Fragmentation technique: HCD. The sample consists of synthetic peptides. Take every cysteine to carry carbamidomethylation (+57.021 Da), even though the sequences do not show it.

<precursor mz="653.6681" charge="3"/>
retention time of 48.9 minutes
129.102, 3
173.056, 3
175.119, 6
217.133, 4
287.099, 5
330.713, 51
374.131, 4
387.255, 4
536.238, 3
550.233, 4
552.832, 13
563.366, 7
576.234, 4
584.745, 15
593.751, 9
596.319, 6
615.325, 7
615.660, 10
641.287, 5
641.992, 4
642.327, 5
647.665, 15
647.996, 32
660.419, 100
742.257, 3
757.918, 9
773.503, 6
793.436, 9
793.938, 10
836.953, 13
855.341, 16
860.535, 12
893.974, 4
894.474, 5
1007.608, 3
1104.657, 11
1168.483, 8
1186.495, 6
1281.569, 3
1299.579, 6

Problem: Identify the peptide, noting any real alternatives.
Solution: DGNSACHLPFSLPFLKR (confidence 0.99)

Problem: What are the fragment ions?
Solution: b2 = 173.06, y1 = 175.12, b3 = 287.10, y5 2+ = 330.71, b4 = 374.13, y6 2+ = 387.26, b10 2+ = 550.23, y9 2+ = 552.83, y4 = 563.37, b11-H2O 2+ = 584.75, b11 2+ = 593.75, y15 3+ = 596.32, y16 3+ = 615.33, y16 3+ isotope = 615.66, b12-H2O 2+ = 641.29, p-H2O 3+ = 647.67, p-NH3 3+ = 648.00, y5 = 660.42, b7 = 742.26, y12 2+ = 757.92, y6 = 773.50, y13 2+ = 793.44, y13 2+ isotope = 793.94, y14 2+ = 836.95, b8 = 855.34, y7 = 860.54, y15 2+ = 893.97, y15 2+ isotope = 894.47, y8 = 1007.61, y9 = 1104.66, b11-H2O = 1168.48, b11 = 1186.50, b12-H2O = 1281.57, b12 = 1299.58